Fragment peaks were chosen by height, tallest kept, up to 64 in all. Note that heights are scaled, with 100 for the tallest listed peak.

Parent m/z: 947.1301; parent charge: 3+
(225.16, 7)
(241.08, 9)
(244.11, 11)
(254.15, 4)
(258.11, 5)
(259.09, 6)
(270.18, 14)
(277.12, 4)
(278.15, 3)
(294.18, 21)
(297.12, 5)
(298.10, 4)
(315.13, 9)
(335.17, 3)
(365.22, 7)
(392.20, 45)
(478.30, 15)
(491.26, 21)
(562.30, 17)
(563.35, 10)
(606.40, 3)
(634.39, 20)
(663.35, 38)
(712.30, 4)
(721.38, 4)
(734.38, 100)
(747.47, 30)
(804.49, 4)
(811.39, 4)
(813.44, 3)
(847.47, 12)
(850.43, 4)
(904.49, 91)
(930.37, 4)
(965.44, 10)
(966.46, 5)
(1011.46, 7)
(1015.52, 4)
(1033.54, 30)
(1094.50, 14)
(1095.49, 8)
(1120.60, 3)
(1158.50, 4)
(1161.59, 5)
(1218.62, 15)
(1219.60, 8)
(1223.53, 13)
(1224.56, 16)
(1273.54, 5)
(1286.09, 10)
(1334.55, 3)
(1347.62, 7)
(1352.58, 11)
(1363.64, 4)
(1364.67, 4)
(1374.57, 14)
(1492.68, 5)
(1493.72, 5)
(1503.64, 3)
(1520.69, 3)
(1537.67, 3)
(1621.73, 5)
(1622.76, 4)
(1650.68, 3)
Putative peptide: GVLPPVALGGEEDEEEGQEGIATAVGGMK (very high, 99%)
Modified residues: none
Molecular formula: C120H195N31O46S
Calculated mass: 2838.3593 Da
Cleavages seen: 17 of 28
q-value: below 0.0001
Residues the ladder does not order: G1-L3, P4-V6, G10-E16, M28-K29
Fragment annotation: 241.08 internal EE-H2O, 258.11 internal QE, 259.09 internal EE, 270.18 b3, 278.15 y2, 294.18 internal PPV, 297.12 internal EGQ-H2O, 315.13 internal EGQ, 335.17 y3, 365.22 internal PPVA, 392.20 y4, 478.30 internal PPVAL, 491.26 y5, 562.30 y6, 563.35 b6, 606.40 a7, 634.39 b7, 663.35 y7, 734.38 y8, 747.47 b8, 804.49 b9, 847.47 y9, 904.49 y10, 1015.52 y11-H2O, 1033.54 y11, 1094.50 y22-H2O 2+, 1161.59 y12, 1218.62 y13

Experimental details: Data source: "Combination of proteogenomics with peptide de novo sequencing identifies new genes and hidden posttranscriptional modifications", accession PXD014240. The sample was taken from Sordaria macrospora. Experimental condition: strain: R19027 (wild type); genotype: wild type; genome: PRJNA391581; material: mycelium; time: 7 days; medium: BMM liquid medium; method: trypsin digestion, pH 8. Peptides were generated by digestion with trypsin.